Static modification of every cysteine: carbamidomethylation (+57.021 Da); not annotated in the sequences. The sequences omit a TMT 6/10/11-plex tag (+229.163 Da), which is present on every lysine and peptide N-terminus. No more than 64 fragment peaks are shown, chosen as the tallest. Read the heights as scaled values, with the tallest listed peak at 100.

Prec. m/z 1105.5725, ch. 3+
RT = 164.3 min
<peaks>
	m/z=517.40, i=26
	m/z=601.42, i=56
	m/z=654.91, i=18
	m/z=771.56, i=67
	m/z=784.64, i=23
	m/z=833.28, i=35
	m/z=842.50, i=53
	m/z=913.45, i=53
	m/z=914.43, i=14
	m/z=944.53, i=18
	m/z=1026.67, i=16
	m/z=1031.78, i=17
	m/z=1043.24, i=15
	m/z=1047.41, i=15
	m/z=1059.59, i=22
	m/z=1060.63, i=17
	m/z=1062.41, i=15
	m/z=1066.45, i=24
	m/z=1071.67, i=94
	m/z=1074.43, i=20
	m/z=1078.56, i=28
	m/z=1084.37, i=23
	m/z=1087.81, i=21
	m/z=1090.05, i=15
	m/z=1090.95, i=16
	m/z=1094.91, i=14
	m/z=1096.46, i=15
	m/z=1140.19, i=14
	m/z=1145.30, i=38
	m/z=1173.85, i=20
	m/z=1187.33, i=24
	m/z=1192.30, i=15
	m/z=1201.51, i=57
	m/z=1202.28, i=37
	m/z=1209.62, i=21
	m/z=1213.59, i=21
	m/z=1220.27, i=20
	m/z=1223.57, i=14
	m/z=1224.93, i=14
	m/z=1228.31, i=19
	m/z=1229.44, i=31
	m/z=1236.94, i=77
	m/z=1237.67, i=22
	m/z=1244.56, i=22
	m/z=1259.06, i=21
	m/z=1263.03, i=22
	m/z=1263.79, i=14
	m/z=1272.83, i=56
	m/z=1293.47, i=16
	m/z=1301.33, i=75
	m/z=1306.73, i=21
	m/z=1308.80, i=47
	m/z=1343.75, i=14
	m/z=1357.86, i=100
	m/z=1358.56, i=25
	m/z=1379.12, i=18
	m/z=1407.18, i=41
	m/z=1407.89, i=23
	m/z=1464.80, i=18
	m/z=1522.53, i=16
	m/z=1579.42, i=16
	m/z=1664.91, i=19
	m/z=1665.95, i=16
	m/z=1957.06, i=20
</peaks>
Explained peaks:
* 601.42 = y5
* 771.56 = y7 +GL
* 842.50 = y8 +A
* 913.45 = y9 +A
* 1026.67 = y10 +I
* 1173.85 = y11 +M(+15.99)
* 1244.56 = y12 +A
* 1358.56 = y13 +N
* 517.40 = b3 +ASE
* 784.64 = b6 +PGL
* 1209.62 = b10
* 1308.80 = b11 +V
* 1664.91 = b14 +DQI
* 833.28 = b14++
* 1957.06 = b16 +YE
* 1071.67 = b18++ +NA
* 1145.30 = b19++ +M(+15.99)
* 1201.51 = b20++ +I
* 1236.94 = b21++ +A
* 1272.83 = b22++ +A
* 1301.33 = b23++ +G
* 1357.86 = b24++ +L
* 1407.18 = b25++ +V
* 1522.53 = b27++ +DD
* 1078.56 = b9-H2O
* 1228.31 = b21-H2O++
* 914.43 = y9 M+1
* 1665.95 = b14 M+1
Best match: ASEPGLAQLLVDQIYENAM(+15.99)IAAGLVDDPR [99%]
Mods: oxidation on M19 | Mass error: -3.3 ppm | Bonds covered: 16 of 28 | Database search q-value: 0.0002 | Measured neutral mass: 3313.696 Da | Residues whose order the peaks leave open: A1-E3, P4-L6, A7-L10, D12-I14, Y15-E16, P28-R29

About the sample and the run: The biological material was derived from Homo sapiens. The sample was digested using trypsin. Instrument used: Orbitrap Fusion Lumos. Fragmentation used: CID. Fragment tolerance: 0.5 m/z.